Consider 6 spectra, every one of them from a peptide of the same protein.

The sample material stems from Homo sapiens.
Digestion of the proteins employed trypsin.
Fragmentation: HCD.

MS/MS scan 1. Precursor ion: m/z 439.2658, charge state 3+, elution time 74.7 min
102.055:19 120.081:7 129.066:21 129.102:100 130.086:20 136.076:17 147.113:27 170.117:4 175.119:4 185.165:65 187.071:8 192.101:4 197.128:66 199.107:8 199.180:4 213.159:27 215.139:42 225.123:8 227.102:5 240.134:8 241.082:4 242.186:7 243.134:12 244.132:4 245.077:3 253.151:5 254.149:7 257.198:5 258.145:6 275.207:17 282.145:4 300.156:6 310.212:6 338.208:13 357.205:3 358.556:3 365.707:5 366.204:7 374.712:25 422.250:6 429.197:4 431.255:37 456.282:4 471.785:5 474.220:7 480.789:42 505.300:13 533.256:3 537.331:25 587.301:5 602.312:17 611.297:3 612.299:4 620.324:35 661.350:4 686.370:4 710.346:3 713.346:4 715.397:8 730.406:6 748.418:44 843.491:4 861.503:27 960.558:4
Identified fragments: y1 +K 147.113; y2 +K 275.207; y4 +TE 505.300; y4 2+ 253.151; y5 +D 620.324; y6 +K 748.418; y6 2+ 374.712; y7 +I 861.503; y7 2+ 431.255; y8 2+ +V 480.789; y9 2+ +I 537.331; y9 3+ 358.556; b2 +EI 243.134; y1-H2O 129.102; y1-NH3 130.086; y2-H2O 257.198; y5-H2O 602.312; y6-H2O 730.406; y6-H2O 2+ 365.707; y7-H2O 843.491; y7-H2O 2+ 422.250; y8-H2O 2+ 471.785; b2-H2O 225.123; b3-H2O 338.208; a1 102.055; a2 215.139; IV-CO internal 185.165; IV internal 213.159; EK-H2O internal 240.134; IK internal 242.186; EK internal 258.145; VIKD internal 456.282; KDTE internal 474.220
Rank 1: EIIVIKDTEKK
Confidence in the match: firm

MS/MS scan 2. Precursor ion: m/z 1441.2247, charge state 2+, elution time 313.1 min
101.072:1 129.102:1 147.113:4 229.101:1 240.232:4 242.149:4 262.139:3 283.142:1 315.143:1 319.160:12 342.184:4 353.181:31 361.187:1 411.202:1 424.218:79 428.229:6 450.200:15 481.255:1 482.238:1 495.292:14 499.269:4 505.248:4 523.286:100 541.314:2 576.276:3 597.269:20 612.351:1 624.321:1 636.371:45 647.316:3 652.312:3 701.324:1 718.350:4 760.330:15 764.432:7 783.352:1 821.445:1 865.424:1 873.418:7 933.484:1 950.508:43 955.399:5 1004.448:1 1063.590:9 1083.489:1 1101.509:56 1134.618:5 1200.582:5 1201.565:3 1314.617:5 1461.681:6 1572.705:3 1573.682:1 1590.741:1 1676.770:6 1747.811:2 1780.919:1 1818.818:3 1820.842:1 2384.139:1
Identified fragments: y1 +K 147.113; y2 +D 262.139; y3 +G 319.160; y4 +M 450.200; y5 +F 597.269; y6 +Y 760.330; y7 +L 873.418; y8 +M 1004.448; y9 +P 1101.509; y10 +V 1200.582; y11 +N 1314.617; y12 +F 1461.681; y14 +SQ 1676.770; y15 +A 1747.811; b3 +(-17.03)-QLQ 353.181; b4 +A 424.218; b5 +V 523.286; b6 +L 636.371; b7 +Q 764.432; b8 +W 950.508; b9 +I 1063.590; b10 +A 1134.618; b16 1780.919; y1-H2O 129.102; y9-H2O 1083.489; y13-NH3 1572.705; b8-NH3 933.484; a5 495.292; PM internal 229.101; LQ internal 242.149; QW internal 315.143; PML internal 342.184; FNV internal 361.187; LQW internal 428.229; PMLY internal 505.248; LQWI internal 541.314; PMLYF internal 652.312; PMLYFM internal 783.352; Q immonium 101.072
Rank 1: (-17.03)-QLQAVLQWIAASQFNVPMLYFMGDK
Confidence in the match: firm

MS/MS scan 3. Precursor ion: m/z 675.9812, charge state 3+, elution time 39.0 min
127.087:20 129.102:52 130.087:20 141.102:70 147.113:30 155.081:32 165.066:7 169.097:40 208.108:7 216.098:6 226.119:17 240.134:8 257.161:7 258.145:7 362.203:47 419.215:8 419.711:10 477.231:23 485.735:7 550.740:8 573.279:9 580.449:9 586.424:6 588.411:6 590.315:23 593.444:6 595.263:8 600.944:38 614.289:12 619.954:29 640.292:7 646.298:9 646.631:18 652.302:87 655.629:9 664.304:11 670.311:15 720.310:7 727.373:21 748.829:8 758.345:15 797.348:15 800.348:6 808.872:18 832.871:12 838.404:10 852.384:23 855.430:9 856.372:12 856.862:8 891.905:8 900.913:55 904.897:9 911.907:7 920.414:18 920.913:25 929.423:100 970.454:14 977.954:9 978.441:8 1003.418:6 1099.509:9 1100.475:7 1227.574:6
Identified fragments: y1 +K 147.113; y3 +SQ 362.203; y4 +D 477.231; y5 +L 590.315; y6 +H 727.373; y7 +Q 855.430; y8 +N(+0.98) 970.454; y8 2+ 485.735; y9 +E 1099.509; y12 2+ +C(+57.02)QK 758.345; y13 2+ +T 808.872; y14 2+ +S 852.384; y15 2+ +P 900.913; y15 3+ 600.944; y16 2+ +G 929.423; y16 3+ 619.954; y17 2+ +P 977.954; y17 3+ 652.302; b2 +AP 169.097; b3 +G 226.119; b15 2+ 832.871; y1-H2O 129.102; y1-NH3 130.087; y2-H2O 257.161; y2-NH3 258.145; y7-NH3 838.404; y7-H2O 2+ 419.215; y7-NH3 2+ 419.711; y15-H2O 2+ 891.905; y16-H2O 2+ 920.414; y16-NH3 2+ 920.913; b3-H2O 208.108; a2 141.102; precursor-NH3 3+ 670.311; PG-CO internal 127.087; PG internal 155.081; SQ internal 216.098
Rank 1: APGPSTC(+57.02)QKEN(+0.98)QHLDSQK
Confidence in the match: good

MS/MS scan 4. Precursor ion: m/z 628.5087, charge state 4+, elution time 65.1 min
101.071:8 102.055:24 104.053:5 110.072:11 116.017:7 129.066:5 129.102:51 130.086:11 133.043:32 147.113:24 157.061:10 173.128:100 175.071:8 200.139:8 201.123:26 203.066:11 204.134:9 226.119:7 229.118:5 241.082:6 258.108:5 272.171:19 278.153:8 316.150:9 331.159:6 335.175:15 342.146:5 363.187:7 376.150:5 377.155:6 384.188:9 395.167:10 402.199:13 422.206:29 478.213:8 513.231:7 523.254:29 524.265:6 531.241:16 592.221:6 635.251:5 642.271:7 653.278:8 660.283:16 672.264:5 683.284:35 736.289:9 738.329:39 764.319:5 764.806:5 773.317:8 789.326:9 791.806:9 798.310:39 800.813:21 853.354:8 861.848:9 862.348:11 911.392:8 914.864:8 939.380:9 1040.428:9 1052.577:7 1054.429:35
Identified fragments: y1 +K 147.113; y2 +M 278.153; y3 +G 335.175; y4 +S 422.206; y5 +T 523.254; y6 +C(+57.02) 683.284; y6 2+ 342.146; y7 +D 798.310; y8 +L 911.392; y9 +E 1040.428; y11 2+ +HQ 653.278; y14 2+ +C(+57.02)QE 861.848; b2 +SD 203.066; b3 +K 331.159; b4 +A 402.199; b5 +E 531.241; b6 +E 660.283; b7 +Q(+0.98) 789.326; b7 2+ 395.167; b11 2+ 672.264; b12 2+ +Q 736.289; b13 2+ +E 800.813; b15 2+ +LD 914.864; y1-H2O 129.102; y1-NH3 130.086; y13-NH3 2+ 773.317; b4-H2O 384.188; b5-H2O 513.231; b6-H2O 642.271; b13-H2O 2+ 791.806; a2 175.071; KA internal 200.139; LD-CO internal 201.123; LD internal 229.118; QE internal 258.108; Q immonium 101.071; E immonium 102.055; M immonium 104.053; H immonium 110.072; C(cam) immonium 133.043; y14 2+ 13C 862.348
Rank 1: SDKAEEQ(+0.98)C(+57.02)QEHQELDC(+57.02)TSGMK
Confidence in the match: firm

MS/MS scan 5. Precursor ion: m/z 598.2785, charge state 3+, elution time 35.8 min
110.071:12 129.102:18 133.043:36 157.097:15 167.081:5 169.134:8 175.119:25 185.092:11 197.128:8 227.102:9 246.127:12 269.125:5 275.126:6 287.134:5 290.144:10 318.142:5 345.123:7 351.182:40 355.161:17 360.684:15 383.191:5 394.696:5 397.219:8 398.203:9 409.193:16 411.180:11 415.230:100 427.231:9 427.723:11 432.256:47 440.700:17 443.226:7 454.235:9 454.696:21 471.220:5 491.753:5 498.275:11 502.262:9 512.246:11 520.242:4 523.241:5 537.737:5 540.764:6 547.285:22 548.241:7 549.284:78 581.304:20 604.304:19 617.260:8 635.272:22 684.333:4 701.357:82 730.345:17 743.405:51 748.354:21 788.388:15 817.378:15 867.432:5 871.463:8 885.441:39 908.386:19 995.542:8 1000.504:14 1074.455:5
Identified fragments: y1 +R 175.119; y3 +KE 432.256; y4 +N(+0.98) 547.285; y5 +G 604.304; y6 +P 701.357; y6 2+ 351.182; y7 +S 788.388; y7 2+ 394.696; y8 +P 885.441; y8 2+ 443.226; y9 2+ +C(+57.02) 523.241; b3 +C(+57.02)LH 411.180; b4 +H 548.241; b5 +S 635.272; b5 2+ 318.142; b6 +I 748.354; b7 +C(+57.02) 908.386; b7 2+ 454.696; y2-NH3 287.134; y3-NH3 415.230; y6-NH3 684.333; y8-H2O 867.432; b5-H2O 617.260; b6-H2O 730.345; b9-H2O 1074.455; b9-H2O 2+ 537.737; a1 133.043; a2 246.127; a4 520.242; PS-CO internal 157.097; PS-H2O internal 167.081; PS internal 185.092; HH internal 275.126; C(+57.02)PS internal 345.123; PGN(+0.98)K internal 398.203; H immonium 110.071
Rank 1: C(+57.02)LHHSIC(+57.02)PSPGN(+0.98)KER
Confidence in the match: firm

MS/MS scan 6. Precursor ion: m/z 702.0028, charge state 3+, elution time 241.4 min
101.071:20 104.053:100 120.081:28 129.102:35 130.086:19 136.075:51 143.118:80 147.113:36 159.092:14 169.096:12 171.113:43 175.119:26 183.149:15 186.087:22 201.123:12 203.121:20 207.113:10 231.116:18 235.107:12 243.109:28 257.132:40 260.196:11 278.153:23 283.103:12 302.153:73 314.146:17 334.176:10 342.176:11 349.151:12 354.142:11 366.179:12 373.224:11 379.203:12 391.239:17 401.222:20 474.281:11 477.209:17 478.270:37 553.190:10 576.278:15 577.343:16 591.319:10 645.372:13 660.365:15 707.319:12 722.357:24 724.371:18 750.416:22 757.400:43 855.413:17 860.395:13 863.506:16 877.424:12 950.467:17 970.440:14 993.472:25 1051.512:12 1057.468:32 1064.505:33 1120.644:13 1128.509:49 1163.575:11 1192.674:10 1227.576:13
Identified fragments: y1 +K 147.113; y2 +M 278.153; y3 +L 391.239; y4 +S 478.270; y5 +V 577.343; y6 +M(+15.99) 724.371; y7 +M 855.413; y8 +D 970.440; y9 +S 1057.468; y10 +A 1128.509; y11 +V 1227.576; b2 +GL 171.113; b3 +M 302.153; b4 +V 401.222; b8 877.424; y1-H2O 129.102; y1-NH3 130.086; y3-H2O 373.224; y8-NH3 2+ 477.209; y9-CH4SO 993.472; y10-CH4SO 1064.505; y11-CH4SO 1163.575; b8-NH3 860.395; a2 143.118; AN internal 186.087; SL internal 201.123; MV-CO internal 203.121; YA-CO internal 207.113; MV internal 231.116; YA internal 235.107; NQ internal 243.109; ANQ internal 314.146; VYA internal 334.176; NQV internal 342.176; YAN internal 349.151; Q immonium 101.071; M immonium 104.053; Y immonium 136.075
Rank 1: GLMVYANQVASDMM(+15.99)VSLMK
Confidence in the match: good

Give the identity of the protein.
A-kinase anchor protein 4 (AKAP4, Q5JQC9).

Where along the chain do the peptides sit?
EIIVIKDTEKK (78-88), CLHHSICPSPGNKER (246-260), GLMVYANQVASDMMVSLMK (332-350), APGPSTCQKENQHLDSQK (606-623), SDKAEEQCQEHQELDCTSGMK (670-690), QLQAVLQWIAASQFNVPMLYFMGDK (773-797).

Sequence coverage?
109/854 residues (13%).